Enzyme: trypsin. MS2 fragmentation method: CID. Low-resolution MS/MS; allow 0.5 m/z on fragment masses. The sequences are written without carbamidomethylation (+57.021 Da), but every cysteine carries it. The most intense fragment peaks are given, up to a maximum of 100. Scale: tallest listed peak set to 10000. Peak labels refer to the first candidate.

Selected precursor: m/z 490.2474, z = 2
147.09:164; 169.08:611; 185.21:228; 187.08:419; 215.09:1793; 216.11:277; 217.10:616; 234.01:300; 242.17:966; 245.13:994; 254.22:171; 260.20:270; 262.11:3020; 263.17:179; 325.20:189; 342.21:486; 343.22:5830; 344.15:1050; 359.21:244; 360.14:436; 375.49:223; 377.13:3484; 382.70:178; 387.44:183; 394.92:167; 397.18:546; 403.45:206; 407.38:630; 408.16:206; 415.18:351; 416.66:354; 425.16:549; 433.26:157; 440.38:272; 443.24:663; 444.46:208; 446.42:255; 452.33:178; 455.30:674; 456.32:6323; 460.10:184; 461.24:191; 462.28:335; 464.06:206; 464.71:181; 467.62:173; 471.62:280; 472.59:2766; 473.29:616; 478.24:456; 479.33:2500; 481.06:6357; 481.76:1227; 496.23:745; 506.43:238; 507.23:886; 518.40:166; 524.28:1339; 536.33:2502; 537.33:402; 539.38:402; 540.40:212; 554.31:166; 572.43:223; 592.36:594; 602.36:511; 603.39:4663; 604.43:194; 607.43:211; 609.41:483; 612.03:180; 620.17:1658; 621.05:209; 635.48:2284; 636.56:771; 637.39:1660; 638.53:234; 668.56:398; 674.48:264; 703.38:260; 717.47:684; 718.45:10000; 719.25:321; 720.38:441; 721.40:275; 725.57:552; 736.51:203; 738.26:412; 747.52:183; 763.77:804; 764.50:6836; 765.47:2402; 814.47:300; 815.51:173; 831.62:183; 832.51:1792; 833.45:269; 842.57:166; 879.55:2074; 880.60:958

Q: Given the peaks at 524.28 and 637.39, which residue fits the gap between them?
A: The gap equals 113.11 and corresponds to leucine or isoleucine (L/I), which has a residue mass of 113.08.

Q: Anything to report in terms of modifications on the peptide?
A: Yes. Present: a heavy SILAC label on R8.

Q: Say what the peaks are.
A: y1 +R[+10.0083] 185.21, y2 +G 242.17, y3 +T 343.22, y4 +I 456.32, y5 +F 603.39, y6 +D 718.45, y7 +N 832.51, b2 +FN 262.11, b3 +D 377.13, b4 +F 524.28, b5 +I 637.39, y7-H2O 814.47, b2-NH3 245.13, b3-H2O 359.21, b3-NH3 360.14, b4-NH3 507.23, b6-H2O 720.38, a4 496.23, precursor-H2O(2+) 481.06, y5 M+1 604.43, b5 M+1 638.53, y6 M+1 719.25, y7 M+1 833.45

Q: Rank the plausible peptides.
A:
* FNDFITGR[+10.0083] (confidence 99%)